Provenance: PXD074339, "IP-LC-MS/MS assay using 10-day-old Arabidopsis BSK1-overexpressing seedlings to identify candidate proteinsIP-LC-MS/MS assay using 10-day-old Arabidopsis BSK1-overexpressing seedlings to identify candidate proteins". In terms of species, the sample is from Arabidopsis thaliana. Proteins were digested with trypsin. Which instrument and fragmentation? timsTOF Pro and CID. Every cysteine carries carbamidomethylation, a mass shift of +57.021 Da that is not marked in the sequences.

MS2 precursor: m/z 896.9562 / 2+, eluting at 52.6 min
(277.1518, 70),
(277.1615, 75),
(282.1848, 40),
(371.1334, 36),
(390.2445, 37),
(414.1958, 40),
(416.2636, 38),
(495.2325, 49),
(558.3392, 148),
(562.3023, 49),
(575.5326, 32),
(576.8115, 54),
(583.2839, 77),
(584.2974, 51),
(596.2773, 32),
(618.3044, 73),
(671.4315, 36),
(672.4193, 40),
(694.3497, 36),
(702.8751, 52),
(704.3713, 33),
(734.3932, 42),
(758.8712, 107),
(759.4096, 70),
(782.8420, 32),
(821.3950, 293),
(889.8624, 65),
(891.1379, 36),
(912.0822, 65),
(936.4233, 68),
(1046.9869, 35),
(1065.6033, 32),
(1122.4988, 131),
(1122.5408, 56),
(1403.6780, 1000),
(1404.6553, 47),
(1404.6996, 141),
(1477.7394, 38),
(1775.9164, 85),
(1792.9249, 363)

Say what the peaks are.
m/z 495.2325: y4
m/z 596.2773: y5 +T
m/z 821.3950: y7 +PQ
m/z 936.4233: y8 +D
m/z 1122.4988: y9 +W
m/z 618.3044: y10++ +L
m/z 1403.6780: y12 +PA
m/z 758.8712: y13++ +L
m/z 277.1518: b2 +YL
m/z 390.2445: b3 +L
m/z 558.3392: b5 +PA
m/z 671.4315: b6 +L
m/z 1792.9249: precursor
m/z 282.1848: int(LPA)

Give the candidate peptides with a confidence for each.
1. YLLPALWDPQTSTCK (99%)